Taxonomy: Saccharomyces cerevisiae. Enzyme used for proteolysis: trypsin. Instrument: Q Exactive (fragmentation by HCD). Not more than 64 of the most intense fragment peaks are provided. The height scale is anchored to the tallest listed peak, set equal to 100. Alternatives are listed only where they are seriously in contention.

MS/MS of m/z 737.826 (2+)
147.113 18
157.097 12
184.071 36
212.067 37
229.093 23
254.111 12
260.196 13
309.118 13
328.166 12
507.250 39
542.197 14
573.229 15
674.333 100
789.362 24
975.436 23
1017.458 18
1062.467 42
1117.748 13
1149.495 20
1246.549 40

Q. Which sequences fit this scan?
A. NNPSSWDPSDDIK
Match probability: 99%

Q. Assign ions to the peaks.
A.
674.333  y6
1062.467  y9
1246.549  y11
212.067  b2-NH3
789.362  y7
975.436  y8
229.093  b2
1149.495  y10
147.113  y1
573.229  PSSWD internal
260.196  y2
309.118  b3-NH3

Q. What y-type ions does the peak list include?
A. y1, y2, y6, y7, y8, y9, y10 and y11.

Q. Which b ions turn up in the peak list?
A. b2.

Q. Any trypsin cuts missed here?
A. Count: 0.